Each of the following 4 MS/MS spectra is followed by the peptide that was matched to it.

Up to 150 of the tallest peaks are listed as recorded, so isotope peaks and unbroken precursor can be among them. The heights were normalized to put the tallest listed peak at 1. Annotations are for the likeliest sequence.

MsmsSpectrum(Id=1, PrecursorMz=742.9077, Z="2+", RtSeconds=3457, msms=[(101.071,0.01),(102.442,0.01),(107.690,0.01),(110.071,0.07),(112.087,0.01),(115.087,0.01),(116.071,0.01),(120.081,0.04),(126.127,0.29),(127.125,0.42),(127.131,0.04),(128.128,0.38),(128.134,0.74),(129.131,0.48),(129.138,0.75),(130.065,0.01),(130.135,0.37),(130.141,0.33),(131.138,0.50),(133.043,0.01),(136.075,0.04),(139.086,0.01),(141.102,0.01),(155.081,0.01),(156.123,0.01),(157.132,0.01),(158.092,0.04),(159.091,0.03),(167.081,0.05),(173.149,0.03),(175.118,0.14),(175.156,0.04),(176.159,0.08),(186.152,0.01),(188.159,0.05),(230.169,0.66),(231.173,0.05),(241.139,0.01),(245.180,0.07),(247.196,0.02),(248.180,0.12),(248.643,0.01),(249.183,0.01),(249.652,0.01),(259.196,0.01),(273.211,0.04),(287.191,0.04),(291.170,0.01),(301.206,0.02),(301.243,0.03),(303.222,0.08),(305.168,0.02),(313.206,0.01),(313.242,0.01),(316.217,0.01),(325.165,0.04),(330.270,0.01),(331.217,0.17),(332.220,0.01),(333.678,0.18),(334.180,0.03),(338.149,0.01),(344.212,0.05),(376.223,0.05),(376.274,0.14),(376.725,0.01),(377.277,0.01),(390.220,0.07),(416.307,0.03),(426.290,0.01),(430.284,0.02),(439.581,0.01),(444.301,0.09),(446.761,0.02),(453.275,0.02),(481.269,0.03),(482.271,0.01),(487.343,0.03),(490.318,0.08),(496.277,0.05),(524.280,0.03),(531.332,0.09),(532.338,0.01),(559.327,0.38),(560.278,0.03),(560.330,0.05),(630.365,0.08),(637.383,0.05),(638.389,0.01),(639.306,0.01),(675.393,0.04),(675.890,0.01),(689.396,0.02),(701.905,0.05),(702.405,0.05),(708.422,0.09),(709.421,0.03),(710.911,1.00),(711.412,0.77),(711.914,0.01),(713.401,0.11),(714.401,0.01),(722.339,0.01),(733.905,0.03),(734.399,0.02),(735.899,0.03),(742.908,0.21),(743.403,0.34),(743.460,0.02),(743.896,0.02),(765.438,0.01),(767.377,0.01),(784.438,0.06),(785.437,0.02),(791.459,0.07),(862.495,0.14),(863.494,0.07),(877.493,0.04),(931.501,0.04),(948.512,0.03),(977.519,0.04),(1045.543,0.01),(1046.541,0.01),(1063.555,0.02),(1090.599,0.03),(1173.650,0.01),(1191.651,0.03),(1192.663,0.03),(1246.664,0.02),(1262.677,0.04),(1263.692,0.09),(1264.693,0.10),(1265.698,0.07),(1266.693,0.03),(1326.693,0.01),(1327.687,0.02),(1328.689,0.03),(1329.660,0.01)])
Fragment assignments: y1 376.274, y2 490.318, y3 637.383, y4 708.422, b1 331.217, b2 444.301, b3 559.327, b4 630.365, y5-CH4SO 791.459, y6-CH4SO 862.495, y7-CH4SO 977.519, y8-CH4SO 1090.599, b2-H2O 426.290, b5-CH4SO 713.401, b6-CH4SO 784.438, b7-CH4SO 931.501, b8-CH4SO 1045.543, a1 303.222, a2 416.307, a3 531.332, prec-CH4SO^2 710.911, prec-H2O^2 733.905, prec^2 742.908, Imm-F 120.081, intact tag 230.169, tag reporter 126.127, tag reporter 127.125, tag reporter 127.131, tag reporter 128.128, tag reporter 128.134, tag reporter 129.131, tag reporter 129.138, tag reporter 130.135, tag reporter 130.141, tag reporter 131.138, intact tag M+1 231.173, b1 M+1 332.220, y1 M+1 377.277, a3 M+1 532.338, b3 M+1 560.330, y3 M+1 638.389, y4 M+1 709.421, prec-CH4SO^2 M+1 711.412, prec-CH4SO^2 M+2 711.914, b5-CH4SO M+1 714.401, prec^2 M+1 743.403, b6-CH4SO M+1 785.437, y6-CH4SO M+1 863.494, b8-CH4SO M+1 1046.541
Proposed peptide: [TMT6plex]-TLDAM[Oxidation]AFNK[TMT6plex]
Match confidence: 99%
Other contenders: n/a

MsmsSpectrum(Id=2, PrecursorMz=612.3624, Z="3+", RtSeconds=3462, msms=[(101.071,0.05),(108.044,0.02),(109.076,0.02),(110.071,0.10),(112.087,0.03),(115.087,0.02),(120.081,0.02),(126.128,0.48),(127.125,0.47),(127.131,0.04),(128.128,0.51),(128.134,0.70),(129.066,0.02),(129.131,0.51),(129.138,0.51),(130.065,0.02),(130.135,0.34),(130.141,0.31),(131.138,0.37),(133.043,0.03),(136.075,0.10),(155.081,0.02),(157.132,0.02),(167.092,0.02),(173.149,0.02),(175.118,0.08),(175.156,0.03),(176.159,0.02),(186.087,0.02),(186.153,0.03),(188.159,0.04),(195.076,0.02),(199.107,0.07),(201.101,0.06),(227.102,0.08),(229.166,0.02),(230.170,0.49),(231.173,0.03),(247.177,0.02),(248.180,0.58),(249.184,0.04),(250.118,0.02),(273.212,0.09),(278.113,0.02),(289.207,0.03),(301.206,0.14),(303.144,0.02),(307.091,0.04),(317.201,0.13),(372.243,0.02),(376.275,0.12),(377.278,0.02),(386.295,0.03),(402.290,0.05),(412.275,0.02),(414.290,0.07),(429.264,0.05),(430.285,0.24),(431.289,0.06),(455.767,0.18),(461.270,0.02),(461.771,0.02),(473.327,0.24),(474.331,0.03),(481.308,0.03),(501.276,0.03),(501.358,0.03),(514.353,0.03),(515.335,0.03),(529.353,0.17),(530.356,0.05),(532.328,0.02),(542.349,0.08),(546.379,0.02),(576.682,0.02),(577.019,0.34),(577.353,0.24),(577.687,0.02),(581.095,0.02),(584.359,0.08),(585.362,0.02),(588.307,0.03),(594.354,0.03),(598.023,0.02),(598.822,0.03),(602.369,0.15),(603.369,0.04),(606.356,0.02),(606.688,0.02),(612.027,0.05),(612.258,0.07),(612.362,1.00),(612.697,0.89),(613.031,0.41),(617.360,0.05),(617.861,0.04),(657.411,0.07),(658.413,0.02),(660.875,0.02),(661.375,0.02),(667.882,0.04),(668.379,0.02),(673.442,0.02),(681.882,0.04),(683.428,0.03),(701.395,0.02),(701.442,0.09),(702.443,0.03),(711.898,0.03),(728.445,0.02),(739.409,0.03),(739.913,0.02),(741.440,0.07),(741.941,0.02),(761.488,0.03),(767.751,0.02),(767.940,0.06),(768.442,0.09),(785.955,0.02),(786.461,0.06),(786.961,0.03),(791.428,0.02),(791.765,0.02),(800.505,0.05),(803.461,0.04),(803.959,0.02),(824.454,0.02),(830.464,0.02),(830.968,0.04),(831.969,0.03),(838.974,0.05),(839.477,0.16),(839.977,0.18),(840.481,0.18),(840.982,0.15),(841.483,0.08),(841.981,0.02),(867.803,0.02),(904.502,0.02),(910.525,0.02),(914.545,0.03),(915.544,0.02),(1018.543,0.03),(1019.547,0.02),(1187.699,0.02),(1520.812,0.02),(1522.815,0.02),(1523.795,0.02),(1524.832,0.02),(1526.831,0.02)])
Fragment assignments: y1 376.275, y2 473.327, y5^2 461.270, y9^2 660.875, y11^2 767.940, b1 301.206, b2 414.290, b3 515.335, b4 602.369, b5 701.442, b6 800.505, b7 914.545, b9^2 617.360, b10^2 681.882, y4-NH3 741.440, y5-NH3 904.502, y6-NH3 1018.543, b4-H2O 584.359, b5-H2O 683.428, a1 273.212, a2 386.295, a5 673.442, prec-H2O^3 606.356, prec^3 612.362, Imm-R-NH3 112.087, Imm-Y 136.075, intact tag 230.170, tag reporter 126.128, tag reporter 127.125, tag reporter 127.131, tag reporter 128.128, tag reporter 128.134, tag reporter 129.131, tag reporter 129.138, tag reporter 130.135, tag reporter 130.141, tag reporter 131.138, intact tag M+1 231.173, y1 M+1 377.278, y2 M+1 474.331, b4-H2O M+1 585.362, b4 M+1 603.369, prec-H2O^3 M+1 606.688, prec^3 M+1 612.697, prec^3 M+2 613.031, b9^2 M+1 617.861, y9^2 M+1 661.375, b5 M+1 702.443, y11^2 M+1 768.442, b7 M+1 915.544, y6-NH3 M+1 1019.547
Proposed peptide: [TMT6plex]-ALTSVVNYREPK[TMT6plex]
Match confidence: 99%
Other contenders: n/a

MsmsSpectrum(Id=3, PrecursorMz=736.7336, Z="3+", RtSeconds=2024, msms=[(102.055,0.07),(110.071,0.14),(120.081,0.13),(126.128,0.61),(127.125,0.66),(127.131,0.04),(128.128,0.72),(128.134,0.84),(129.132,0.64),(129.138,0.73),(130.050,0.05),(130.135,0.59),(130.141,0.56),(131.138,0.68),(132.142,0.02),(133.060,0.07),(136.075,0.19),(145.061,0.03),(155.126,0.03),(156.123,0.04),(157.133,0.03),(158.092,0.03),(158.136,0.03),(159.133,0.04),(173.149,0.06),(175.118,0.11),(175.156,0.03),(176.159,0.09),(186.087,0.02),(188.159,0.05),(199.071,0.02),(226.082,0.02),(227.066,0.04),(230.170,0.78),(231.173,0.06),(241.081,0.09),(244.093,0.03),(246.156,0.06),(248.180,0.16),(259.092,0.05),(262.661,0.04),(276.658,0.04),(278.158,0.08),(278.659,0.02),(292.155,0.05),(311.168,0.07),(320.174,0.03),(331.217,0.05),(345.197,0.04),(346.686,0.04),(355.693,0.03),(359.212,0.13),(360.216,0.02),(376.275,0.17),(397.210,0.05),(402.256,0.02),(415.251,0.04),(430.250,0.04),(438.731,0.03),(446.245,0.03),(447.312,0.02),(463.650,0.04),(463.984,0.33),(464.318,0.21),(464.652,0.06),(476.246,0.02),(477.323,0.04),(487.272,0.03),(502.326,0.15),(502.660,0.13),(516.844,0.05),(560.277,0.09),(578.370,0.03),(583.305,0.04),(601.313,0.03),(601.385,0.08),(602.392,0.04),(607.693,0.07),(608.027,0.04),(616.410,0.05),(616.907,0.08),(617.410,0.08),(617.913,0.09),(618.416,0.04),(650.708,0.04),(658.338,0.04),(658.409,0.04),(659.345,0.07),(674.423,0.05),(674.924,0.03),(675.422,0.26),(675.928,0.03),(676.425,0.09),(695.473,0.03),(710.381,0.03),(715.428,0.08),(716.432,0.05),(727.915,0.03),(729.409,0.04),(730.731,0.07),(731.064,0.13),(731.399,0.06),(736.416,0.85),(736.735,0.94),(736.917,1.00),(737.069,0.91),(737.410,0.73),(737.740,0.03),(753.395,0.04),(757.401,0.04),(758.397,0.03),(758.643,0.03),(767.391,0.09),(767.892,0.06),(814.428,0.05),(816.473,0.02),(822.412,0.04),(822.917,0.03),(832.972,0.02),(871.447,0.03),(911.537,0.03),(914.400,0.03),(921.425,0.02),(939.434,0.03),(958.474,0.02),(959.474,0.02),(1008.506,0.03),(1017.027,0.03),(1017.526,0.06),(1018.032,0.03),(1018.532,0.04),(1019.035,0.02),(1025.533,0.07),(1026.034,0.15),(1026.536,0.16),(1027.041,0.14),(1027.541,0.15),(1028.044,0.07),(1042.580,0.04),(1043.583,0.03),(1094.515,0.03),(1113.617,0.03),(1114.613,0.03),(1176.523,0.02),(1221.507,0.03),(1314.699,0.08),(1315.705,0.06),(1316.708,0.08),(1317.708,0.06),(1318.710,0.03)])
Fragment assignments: y1 376.275, y2 477.323, y3 578.370, y4 675.422, y5^2 516.844, y6^2 695.473, y10^3 607.693, y11^3 650.708, b2 259.092, b8 1176.523, b9^2 767.391, b2-H2O 241.081, a1 102.055, prec-H2O^3 730.731, prec-NH3^3 731.064, prec^3 736.735, intact tag 230.170, tag reporter 126.128, tag reporter 127.125, tag reporter 127.131, tag reporter 128.128, tag reporter 128.134, tag reporter 129.132, tag reporter 129.138, tag reporter 130.135, tag reporter 130.141, tag reporter 131.138, tag reporter M+1 132.142, intact tag M+1 231.173, y10^3 M+1 608.027, y4 M+1 676.425, prec-NH3^3 M+1 731.399, prec^3 M+1 737.069, prec^3 M+2 737.410, prec^3 M+3 737.740, b9^2 M+1 767.892
Proposed peptide: [Acetyl]-SEESNDDK[TMT6plex]K[TMT6plex]PTTK[TMT6plex]
Match confidence: 99%
Other contenders: n/a

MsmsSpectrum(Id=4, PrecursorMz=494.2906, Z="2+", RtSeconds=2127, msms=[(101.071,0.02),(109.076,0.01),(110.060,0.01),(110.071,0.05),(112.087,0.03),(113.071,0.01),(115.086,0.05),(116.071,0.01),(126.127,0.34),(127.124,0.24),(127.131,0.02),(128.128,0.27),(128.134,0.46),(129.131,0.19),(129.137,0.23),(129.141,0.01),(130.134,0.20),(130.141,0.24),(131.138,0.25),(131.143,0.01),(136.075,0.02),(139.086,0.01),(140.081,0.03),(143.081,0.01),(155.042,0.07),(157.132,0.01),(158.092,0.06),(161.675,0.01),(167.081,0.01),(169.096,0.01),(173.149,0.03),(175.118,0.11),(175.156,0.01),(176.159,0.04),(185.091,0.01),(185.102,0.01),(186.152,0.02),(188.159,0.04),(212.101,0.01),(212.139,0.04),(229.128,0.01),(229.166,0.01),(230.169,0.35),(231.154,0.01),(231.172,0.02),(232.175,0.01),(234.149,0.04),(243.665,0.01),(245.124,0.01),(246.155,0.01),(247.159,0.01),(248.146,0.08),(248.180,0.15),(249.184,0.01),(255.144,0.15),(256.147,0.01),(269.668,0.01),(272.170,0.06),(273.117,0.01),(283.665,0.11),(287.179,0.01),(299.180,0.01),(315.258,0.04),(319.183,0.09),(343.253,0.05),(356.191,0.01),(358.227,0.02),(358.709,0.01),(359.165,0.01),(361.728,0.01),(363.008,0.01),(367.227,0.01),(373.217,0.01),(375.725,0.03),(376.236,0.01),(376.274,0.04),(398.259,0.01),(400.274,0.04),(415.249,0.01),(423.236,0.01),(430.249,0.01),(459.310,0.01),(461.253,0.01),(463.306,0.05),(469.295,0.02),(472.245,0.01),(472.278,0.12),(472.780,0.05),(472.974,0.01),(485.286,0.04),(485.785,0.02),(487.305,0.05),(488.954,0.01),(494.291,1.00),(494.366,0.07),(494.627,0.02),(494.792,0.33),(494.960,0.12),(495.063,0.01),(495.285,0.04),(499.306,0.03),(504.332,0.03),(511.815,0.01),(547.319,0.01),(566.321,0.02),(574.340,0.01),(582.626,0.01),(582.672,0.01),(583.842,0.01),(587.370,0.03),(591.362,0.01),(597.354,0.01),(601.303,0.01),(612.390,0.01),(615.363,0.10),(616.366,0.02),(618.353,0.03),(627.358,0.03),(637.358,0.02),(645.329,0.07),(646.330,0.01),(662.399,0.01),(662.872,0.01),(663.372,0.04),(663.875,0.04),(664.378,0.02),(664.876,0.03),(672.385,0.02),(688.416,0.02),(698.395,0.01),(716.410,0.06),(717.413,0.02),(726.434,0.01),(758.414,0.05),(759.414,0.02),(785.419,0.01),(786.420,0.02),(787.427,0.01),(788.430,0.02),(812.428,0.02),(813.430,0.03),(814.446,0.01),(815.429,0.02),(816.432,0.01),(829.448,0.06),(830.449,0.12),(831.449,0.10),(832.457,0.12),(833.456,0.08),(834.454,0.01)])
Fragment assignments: y1 175.118, y2 272.170, y3 373.217, y6 645.329, b1 343.253, b2 400.274, b3 487.305, b4 615.363, b5 716.410, y1-NH3 158.092, y2-NH3 255.144, y3-NH3 356.191, b3-H2O 469.295, b4-H2O 597.354, b5-H2O 698.395, a1 315.258, a3 459.310, a4 587.370, a5 688.416, prec-H2O^2 485.286, prec^2 494.291, int GSQ 273.117, Imm-Q 101.071, Imm-R-NH3 112.087, intact tag 230.169, tag reporter 126.127, tag reporter 127.124, tag reporter 127.131, tag reporter 128.128, tag reporter 128.134, tag reporter 129.131, tag reporter 129.137, tag reporter 129.141, tag reporter 130.134, tag reporter 130.141, tag reporter 131.138, tag reporter 131.143, intact tag M+1 231.172, intact tag M+2 232.175, y2-NH3 M+1 256.147, prec-H2O^2 M+1 485.785, prec^2 M+1 494.792, b4 M+1 616.366, y6 M+1 646.330, b5 M+1 717.413
Proposed peptide: [TMT6plex]-LGSQTPR
Match confidence: 98%
Other contenders: n/a

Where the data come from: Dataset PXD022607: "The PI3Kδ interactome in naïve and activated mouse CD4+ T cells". The sample was obtained from Mus musculus. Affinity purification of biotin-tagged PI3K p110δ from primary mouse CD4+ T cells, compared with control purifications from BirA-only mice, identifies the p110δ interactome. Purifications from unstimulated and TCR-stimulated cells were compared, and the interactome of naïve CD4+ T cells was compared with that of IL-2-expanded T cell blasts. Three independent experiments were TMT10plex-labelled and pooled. Protein cleavage by trypsin. The peptide ions were fragmented by HCD; the mass spectrometer was Q Exactive Plus.